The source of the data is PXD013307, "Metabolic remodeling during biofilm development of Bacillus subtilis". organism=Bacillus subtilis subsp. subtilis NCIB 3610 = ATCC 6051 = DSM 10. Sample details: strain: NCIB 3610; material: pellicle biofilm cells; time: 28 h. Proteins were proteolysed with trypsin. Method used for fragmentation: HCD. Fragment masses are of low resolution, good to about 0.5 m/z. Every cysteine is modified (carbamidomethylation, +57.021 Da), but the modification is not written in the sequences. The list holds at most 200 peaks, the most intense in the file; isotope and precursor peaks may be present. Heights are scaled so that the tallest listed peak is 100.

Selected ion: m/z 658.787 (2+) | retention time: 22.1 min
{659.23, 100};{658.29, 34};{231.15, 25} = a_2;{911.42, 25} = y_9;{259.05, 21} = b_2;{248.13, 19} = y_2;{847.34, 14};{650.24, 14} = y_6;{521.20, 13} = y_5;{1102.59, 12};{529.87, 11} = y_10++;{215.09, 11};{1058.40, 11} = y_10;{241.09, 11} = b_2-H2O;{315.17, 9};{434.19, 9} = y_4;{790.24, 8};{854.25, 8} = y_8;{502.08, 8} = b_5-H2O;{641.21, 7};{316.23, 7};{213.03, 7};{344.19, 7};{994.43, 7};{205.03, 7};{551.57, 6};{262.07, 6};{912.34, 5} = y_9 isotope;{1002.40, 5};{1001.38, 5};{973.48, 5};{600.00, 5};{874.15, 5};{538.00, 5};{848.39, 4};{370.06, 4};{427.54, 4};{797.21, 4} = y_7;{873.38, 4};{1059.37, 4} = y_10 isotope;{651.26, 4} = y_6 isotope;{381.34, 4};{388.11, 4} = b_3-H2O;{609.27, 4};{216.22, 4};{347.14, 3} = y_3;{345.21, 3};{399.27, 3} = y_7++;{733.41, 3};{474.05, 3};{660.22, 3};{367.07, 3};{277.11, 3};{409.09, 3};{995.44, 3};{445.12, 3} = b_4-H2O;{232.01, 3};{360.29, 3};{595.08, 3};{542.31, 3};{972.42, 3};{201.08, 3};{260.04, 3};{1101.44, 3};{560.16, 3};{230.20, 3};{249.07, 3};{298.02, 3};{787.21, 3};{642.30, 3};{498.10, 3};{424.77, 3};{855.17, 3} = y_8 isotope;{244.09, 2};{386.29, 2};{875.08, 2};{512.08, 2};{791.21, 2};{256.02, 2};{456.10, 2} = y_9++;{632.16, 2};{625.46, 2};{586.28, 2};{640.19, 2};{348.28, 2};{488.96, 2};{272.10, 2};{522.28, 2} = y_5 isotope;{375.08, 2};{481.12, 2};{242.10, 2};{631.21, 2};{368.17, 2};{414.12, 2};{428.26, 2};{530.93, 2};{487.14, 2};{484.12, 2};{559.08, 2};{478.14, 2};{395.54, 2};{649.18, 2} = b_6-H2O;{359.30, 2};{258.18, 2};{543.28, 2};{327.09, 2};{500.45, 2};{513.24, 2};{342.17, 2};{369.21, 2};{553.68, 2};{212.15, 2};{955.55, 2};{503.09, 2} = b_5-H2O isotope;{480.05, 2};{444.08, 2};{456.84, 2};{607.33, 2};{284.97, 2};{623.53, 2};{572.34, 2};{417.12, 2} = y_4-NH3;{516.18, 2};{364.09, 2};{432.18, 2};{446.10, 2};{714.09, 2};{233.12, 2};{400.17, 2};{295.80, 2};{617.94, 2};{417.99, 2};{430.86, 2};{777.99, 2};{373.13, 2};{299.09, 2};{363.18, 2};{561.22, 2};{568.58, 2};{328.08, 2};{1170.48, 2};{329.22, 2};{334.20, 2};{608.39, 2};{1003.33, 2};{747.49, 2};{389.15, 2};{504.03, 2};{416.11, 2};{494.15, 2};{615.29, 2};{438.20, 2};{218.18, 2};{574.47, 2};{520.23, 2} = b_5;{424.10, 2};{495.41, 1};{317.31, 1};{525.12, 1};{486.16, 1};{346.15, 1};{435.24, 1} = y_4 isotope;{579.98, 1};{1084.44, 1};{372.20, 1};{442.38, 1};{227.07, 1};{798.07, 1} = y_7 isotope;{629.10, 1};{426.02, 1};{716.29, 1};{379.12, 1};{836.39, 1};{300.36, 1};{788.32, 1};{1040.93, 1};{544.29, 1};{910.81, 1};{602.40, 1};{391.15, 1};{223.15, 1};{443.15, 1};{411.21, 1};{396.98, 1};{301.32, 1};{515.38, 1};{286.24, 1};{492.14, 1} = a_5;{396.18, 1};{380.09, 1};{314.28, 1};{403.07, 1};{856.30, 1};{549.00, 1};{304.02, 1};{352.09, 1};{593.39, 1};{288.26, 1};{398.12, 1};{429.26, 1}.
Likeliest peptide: EEFGGM[Oxidation]ESSVTK
Estimated probability: 99%
Lower-ranked matches: -
Mods: oxidation on M6; Monoisotopic mass: 1315.5602 Da; Intensity explained: 28%; Bond coverage: 9 of 11; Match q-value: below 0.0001; Protein match: Ferredoxin--NADP reductase 1 (ycgT, O31475); Organism: Bacillus subtilis; Observed mass: 1315.559 Da